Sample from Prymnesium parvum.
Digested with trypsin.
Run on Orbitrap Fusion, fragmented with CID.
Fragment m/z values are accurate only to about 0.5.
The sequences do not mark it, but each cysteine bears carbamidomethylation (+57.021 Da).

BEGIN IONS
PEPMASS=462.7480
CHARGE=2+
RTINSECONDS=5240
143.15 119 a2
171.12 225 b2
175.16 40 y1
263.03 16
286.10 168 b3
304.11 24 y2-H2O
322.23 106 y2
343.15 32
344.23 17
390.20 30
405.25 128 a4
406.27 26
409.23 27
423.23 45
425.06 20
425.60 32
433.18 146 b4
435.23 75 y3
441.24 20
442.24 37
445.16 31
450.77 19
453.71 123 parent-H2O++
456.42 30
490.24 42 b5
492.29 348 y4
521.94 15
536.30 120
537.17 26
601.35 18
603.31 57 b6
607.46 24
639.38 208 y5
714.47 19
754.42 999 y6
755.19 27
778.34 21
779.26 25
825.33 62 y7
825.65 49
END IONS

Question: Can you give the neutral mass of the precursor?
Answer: In daltons, 923.481, from (m/z − 1.00728) × 2.

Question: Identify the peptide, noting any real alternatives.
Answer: VADFGLFR
Estimated probability: 0.99

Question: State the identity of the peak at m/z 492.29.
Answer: The ion y4 gives the peak at m/z 492.29; it corresponds to the last 4 residues (GLFR), charge 1+.

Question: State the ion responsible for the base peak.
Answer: m/z 754.42 is labelled y6, which refers to the last 6 residues (DFGLFR), charge 1+.

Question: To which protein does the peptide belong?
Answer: Protein kinase domain-containing protein (AB1Y20_014794, A0AB34ICG2), residues 239 to 246.

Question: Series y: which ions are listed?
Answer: y1, y2, y3, y4, y5, y6 and y7.